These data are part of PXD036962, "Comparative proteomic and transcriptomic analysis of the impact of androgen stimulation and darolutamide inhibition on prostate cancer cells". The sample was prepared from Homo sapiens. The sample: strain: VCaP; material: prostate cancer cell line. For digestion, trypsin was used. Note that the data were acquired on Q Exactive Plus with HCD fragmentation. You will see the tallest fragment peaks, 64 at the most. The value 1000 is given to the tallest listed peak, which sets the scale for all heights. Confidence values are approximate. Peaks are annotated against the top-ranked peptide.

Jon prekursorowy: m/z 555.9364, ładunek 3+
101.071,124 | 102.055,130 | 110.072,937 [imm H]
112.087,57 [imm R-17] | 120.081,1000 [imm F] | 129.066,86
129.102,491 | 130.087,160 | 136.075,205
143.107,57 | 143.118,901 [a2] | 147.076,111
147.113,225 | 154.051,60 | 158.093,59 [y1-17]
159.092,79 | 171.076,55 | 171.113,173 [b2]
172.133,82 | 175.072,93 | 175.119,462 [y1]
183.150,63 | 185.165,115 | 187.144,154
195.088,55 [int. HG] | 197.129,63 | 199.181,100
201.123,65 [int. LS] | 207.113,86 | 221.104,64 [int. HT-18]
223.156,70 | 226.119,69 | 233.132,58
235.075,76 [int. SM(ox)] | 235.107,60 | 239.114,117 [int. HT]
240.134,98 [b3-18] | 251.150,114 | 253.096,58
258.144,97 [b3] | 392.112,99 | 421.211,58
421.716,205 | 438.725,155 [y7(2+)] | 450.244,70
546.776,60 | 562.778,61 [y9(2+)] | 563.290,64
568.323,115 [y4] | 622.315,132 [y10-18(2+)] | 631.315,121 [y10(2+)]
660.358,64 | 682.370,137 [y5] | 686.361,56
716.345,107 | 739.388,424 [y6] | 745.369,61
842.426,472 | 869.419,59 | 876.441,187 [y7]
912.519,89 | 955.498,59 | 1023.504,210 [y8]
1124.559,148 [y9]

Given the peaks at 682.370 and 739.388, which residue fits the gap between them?
gap=57.018; residue=glycine (G); residue mass=57.021

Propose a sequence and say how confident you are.
GLSM(ox)HTFHGNFFVR
Confidence: 0.99